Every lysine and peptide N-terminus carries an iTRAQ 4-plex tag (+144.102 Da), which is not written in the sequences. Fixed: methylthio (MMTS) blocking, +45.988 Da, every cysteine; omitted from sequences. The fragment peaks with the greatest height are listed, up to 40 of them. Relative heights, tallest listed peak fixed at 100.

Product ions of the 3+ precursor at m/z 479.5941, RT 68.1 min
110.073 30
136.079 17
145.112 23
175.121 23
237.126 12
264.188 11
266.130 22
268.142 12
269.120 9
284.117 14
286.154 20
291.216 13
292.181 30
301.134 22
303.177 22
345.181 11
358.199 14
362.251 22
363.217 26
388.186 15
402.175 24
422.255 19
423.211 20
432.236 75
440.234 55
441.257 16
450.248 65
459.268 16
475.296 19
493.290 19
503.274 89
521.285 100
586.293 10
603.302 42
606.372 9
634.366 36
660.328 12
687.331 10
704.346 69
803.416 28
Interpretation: FASALVTYHQR
P(correct): 99%
Chemical formula: C63[13C]3H101N18[15N]O17; Monoisotopic mass: 1435.7694 Da; Error: -6.2 ppm; Intensity explained: 75%; Residues the ladder does not order: none
Fragment matches: 175.12: y1 | 303.18: y2 | 440.23: y3 | 603.30: y4 | 704.35: y5 | 803.42: y6 | 292.18: b1 | 363.22: b2 | 450.25: b3 | 521.29: b4 | 634.37: b5 | 286.15: y2-NH3 | 423.21: y3-NH3 | 687.33: y5-NH3 | 432.24: b3-H2O | 503.27: b4-H2O | 264.19: a1 | 422.26: a3 | 493.29: a4 | 606.37: a5 | 402.18: internal TYH | 110.07: H immonium

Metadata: Species of origin: Acidithiobacillus ferrooxidans ATCC 53993. The sample: strain: ATCC 53993; material: cells; itraq mix: control (114), adapted to 100 mM CdSO4 (115), 60 min shock in 75 mM CdSO4 (116). Proteins were proteolysed with trypsin. For these measurements the instrument was TripleTOF 5600.